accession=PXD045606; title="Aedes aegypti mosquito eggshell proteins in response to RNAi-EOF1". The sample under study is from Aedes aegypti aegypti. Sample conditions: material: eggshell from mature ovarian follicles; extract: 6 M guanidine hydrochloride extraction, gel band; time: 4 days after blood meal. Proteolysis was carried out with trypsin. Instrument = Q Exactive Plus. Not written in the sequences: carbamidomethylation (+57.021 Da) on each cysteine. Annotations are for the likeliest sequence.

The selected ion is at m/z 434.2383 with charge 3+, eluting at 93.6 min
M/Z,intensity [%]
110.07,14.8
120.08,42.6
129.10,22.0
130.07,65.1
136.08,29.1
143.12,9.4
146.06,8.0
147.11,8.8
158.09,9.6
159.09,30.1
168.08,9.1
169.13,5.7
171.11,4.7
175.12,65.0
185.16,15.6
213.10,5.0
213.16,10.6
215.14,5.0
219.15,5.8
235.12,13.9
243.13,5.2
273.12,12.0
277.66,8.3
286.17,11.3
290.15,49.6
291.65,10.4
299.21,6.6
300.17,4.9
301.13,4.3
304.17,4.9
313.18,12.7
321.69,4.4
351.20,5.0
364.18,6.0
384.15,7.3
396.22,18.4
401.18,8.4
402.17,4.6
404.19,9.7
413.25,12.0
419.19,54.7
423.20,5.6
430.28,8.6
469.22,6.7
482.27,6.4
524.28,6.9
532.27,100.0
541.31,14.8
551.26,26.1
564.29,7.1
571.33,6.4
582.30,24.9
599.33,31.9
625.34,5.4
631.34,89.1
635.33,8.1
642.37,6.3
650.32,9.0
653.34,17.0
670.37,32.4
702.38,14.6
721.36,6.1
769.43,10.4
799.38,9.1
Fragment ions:
m/z 143.12: internal-GL-CO
m/z 158.09: y1-NH3
m/z 159.09: W immonium
m/z 171.11: internal-GL
m/z 175.12: y1
m/z 185.16: internal-VL-CO
m/z 213.16: internal-VL
m/z 215.14: internal-LE-CO
m/z 243.13: internal-LE
m/z 273.12: y2-NH3
m/z 290.15: y2
m/z 291.65: b5-NH3^2
m/z 299.21: b3
m/z 300.17: b5^2
m/z 301.13: internal-NW
m/z 396.22: b4-NH3
m/z 401.18: y3-H2O
m/z 402.17: y3-NH3
m/z 413.25: b4
m/z 419.19: y3
m/z 532.27: y4
m/z 571.33: a5
m/z 582.30: b5-NH3
m/z 599.33: b5
m/z 631.34: y5
m/z 642.37: a6
m/z 653.34: b6-NH3
m/z 670.37: b6
m/z 702.38: y6
m/z 769.43: b7
Potential peptides:
1. KGLNWAVLEDR (confident, 99%)
Calculated monoisotopic mass: 1299.6935 Da; Precursor error: -0.4 ppm; Share of listed intensity explained: 62%; Cleavages seen: 8 of 10; Residues the ladder does not order: K1-L3
Likely interfering peptide: HPFSIAVFNDR, 3+, precursor 434.89. Ions: b2 235.12, y3 404.19, b4 469.22, y4 551.26, y5 650.32, y6 721.36